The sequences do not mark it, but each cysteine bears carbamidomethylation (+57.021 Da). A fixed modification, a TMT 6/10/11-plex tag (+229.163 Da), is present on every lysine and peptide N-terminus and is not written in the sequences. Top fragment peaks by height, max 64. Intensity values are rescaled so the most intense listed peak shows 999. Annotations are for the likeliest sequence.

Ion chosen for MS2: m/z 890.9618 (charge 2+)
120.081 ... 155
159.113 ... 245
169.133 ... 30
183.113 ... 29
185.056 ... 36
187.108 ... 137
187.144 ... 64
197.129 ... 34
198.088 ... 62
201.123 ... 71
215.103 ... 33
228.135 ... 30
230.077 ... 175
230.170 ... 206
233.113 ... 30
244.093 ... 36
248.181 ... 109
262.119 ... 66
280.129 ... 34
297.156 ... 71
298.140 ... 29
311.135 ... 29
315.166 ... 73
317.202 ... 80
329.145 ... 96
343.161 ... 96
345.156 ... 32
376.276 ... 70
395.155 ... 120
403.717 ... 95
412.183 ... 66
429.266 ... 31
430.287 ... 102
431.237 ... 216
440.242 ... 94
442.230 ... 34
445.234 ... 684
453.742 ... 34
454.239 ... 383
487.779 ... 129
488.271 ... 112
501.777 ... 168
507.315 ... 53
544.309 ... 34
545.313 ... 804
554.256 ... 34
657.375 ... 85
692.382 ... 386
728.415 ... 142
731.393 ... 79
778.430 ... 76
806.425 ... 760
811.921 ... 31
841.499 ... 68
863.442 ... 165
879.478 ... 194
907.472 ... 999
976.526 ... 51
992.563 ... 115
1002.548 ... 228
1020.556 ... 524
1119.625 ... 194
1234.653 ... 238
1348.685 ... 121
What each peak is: immonium F at 120.081, int. SV-CO at 159.113, int. IS-H2O at 183.113, int. SV at 187.108, int. IS at 201.123, y2-H2O at 215.103, int. NI at 228.135, int. DN at 230.077, tag ion at 230.170, y2 at 233.113, int. FN at 262.119, int. NIS-H2O at 297.156, int. NIS at 315.166, b1 at 317.202, int. VDN at 329.145, int. DNI at 343.161, b2 at 430.287, int. LVDN at 442.230, b3 at 545.313, b4 at 692.382, a5 at 778.430, b5 at 806.425, a6 at 879.478, b6 at 907.472, a7 at 992.563, b7-H2O at 1002.548, b7 at 1020.556, b8 at 1119.625, b9 at 1234.653, b10 at 1348.685
Assignment: SLDFNTLVDNISVD
Match confidence: confident
Mods: only the fixed ones | Elemental formula: C75[13C]4H126N17[15N]O28 | Explained intensity: 65% | Cleavages seen: 11 of 13 | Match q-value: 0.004 | Source protein: Serum paraoxonase/arylesterase 1 (PON1, P27169) | Protein positions: 261-274 | Protein's organism: Homo sapiens | Measured neutral mass: 1779.909 Da | Cleavage: one end was not made by the enzyme | Order taken from the database: I11-S12, V13-D14

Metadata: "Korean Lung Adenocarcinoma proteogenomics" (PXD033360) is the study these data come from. Sample from Homo sapiens. Sample details: material: lung tissue; clinical group: never-smoker lung adenocarcinoma without EGFR or ALK alteration; extract: tryptic peptides, high-pH reversed-phase fraction, global proteome; fraction: 10. Cleaved with trypsin. Recorded with HCD fragmentation (instrument: Q Exactive).